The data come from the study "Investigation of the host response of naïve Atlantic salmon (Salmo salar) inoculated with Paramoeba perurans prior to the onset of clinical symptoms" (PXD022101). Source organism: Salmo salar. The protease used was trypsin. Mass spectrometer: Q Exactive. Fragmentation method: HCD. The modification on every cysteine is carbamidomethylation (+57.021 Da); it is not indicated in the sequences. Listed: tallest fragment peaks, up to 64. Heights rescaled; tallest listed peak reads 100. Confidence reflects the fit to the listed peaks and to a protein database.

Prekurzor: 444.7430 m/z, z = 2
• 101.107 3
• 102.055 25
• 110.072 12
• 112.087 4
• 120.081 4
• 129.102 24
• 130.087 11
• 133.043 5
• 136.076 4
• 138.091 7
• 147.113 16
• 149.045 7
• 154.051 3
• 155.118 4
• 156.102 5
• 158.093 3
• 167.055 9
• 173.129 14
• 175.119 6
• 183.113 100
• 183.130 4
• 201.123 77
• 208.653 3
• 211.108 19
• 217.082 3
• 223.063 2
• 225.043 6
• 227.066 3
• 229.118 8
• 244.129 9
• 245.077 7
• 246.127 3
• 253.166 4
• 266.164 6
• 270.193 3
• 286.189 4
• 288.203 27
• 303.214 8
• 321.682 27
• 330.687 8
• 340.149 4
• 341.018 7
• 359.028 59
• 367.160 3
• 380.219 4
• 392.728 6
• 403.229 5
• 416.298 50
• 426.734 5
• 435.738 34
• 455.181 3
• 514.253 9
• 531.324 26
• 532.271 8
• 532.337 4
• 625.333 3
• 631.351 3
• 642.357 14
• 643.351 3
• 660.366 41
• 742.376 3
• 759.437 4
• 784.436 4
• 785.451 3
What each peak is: imm K 101.107 | a1 102.055 | imm R-NH3 112.087 | y1-H2O 129.102 | y1-NH3 130.087 | y1 147.113 | a2 201.123 | b2-H2O 211.108 | internal ED-CO 217.082 | internal ED-H2O 227.066 | b2 229.118 | internal ED 245.077 | y4 2+ 266.164 | internal LR 270.193 | y2-NH3 286.189 | y2 303.214 | y5-H2O 2+ 321.682 | y5 2+ 330.687 | b3-H2O 340.149 | y6 2+ 380.219 | y3 416.298 | precursor-H2O 2+ 435.738 | b4-H2O 455.181 | y4 531.324 | y5-H2O 642.357 | y5 660.366 | b6 742.376 | y6 759.437
Peptide: EVEDLRK
Confidence: confident, 99%
PTMs: none; Chemical formula: C37H65N11O14; Calculated mass: 887.4712 Da; Precursor error: +0.2 ppm; Cleavages seen: 6 of 6